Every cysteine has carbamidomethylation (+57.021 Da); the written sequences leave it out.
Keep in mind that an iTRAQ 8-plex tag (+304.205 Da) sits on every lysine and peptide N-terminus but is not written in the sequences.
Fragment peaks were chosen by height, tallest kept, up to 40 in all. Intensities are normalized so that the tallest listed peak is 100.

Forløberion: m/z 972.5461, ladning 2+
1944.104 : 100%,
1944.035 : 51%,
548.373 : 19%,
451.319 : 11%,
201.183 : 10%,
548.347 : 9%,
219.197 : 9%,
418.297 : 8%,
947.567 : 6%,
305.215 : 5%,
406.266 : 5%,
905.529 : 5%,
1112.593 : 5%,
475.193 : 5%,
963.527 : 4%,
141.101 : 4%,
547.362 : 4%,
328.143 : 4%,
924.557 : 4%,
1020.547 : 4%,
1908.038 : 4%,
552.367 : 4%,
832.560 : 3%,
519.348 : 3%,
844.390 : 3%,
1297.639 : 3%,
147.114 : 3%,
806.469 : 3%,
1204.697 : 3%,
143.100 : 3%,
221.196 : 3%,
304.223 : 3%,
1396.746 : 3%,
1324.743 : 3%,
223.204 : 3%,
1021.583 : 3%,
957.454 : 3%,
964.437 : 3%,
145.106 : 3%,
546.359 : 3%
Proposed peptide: TLSIIDSGIGMTK
Est. probability: 90%
Modifications: only the fixed ones
Formula: C71[13C]14H150N20[15N]2O26S
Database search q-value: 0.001
Measured neutral mass: 1943.078 Da
Peak annotations: 305.215 [cleaved tag]; 406.266 [b1]; 451.319 [y1]; 519.348 [b2]; 552.367 [y2]; 832.560 [b5]; 947.567 [b6]; 1112.593 [y8]; 1204.697 [b9]

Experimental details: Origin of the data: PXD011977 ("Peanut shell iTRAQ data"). Derived from Arachis hypogaea. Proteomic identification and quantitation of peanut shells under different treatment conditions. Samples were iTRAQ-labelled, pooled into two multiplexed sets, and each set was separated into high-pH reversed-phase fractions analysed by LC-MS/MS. The sample: run type: fraction series; material: shell; extract: high-pH reversed-phase peptide fraction; itraq channels: mixed treatment conditions. The digestion used trypsin. Data were collected on TripleTOF 5600.